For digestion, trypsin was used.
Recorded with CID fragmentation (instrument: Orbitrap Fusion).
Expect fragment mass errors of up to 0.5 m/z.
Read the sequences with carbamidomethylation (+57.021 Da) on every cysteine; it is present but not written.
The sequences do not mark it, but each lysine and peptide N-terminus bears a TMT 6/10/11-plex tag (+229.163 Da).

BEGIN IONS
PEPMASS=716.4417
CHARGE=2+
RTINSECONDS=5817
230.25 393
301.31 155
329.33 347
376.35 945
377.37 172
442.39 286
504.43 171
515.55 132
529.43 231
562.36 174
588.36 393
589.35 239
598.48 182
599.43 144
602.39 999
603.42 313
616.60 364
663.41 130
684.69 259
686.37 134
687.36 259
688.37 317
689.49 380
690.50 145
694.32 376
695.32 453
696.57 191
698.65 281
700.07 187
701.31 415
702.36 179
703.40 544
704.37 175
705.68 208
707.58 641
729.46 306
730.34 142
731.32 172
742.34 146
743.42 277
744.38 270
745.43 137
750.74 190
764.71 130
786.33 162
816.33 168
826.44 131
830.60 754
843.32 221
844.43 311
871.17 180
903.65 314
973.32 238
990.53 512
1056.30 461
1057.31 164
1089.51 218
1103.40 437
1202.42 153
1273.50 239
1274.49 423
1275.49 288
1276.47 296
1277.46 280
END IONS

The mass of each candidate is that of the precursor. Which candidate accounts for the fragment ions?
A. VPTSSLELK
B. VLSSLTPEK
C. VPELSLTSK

Option B: VLSSLTPEK.

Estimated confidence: confident
Annotated peaks:
376.35: y1+
602.39: y3+
703.40: y4+
816.33: y5+
903.65: y6+
990.53: y7+
1103.40: y8+
329.33: b1+
442.39: b2+
529.43: b3+
616.60: b4+
729.46: b5+
830.60: b6+
686.37: y4-NH3+
598.48: b4-H2O+
301.31: a1+
707.58: precursor-H2O++
377.37: y1+ 13C
603.42: y3+ 13C
704.37: y4+ 13C
730.34: b5+ 13C